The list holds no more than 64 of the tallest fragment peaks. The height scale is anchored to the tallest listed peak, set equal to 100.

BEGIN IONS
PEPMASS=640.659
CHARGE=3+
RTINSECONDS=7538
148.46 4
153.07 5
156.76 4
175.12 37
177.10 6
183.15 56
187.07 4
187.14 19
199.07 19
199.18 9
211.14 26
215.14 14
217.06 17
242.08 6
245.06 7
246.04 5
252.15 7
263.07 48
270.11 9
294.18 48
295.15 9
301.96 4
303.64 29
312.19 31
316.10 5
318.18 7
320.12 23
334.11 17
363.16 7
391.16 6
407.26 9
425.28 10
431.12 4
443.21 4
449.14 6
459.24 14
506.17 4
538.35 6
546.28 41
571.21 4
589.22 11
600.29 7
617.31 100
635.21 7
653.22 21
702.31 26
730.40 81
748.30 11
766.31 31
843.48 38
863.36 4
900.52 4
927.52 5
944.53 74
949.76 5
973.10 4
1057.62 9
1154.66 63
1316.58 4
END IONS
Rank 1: M(ox)DADGFLPITLIASFHR
Est. probability: 0.99
Elemental formula: C87H134N22O25S
Calculated monoisotopic mass: 1918.9611 Da
Intensity explained: 86%
Bond coverage: 13 of 16
Ion assignments: 617.31 (y(5)); 730.40 (y(6)); 944.53 (y(8)); 1154.66 (y(10)); 183.15 (internal LP-CO); 263.07 (b(2)); 294.18 (internal PIT-H2O); 546.28 (y(4)); 843.48 (y(7)); 175.12 (y(1)); 312.19 (internal PIT); 766.31 (b(7)); 702.31 (b(7)-CH4SO); 211.14 (internal LP); 320.12 (internal DGF); 653.22 (b(6)); 199.07 (b(2)-CH4SO); 187.14 (internal IT-CO); 334.11 (b(3)); 459.24 (y(3)); 215.14 (internal IT); 748.30 (b(7)-H2O); 425.28 (internal LPIT); 270.11 (b(3)-CH4SO); 1057.62 (y(9)); 295.15 (y(2)-NH3); 635.21 (b(6)-H2O); 600.29 (y(5)-NH3); 318.18 (internal GFL); 245.06 (b(2)-H2O); 449.14 (b(4)); 538.35 (internal PITLI); 391.16 (internal ADGF); 316.10 (b(3)-H2O); 443.21 (internal ASFH); 863.36 (b(8)); 187.07 (internal DA)

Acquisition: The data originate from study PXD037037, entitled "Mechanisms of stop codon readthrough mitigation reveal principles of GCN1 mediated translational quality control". The study's record names Caenorhabditis elegans and Homo sapiens. The digesting enzyme was trypsin. Mass spectrometer Q Exactive HF, fragmentation HCD.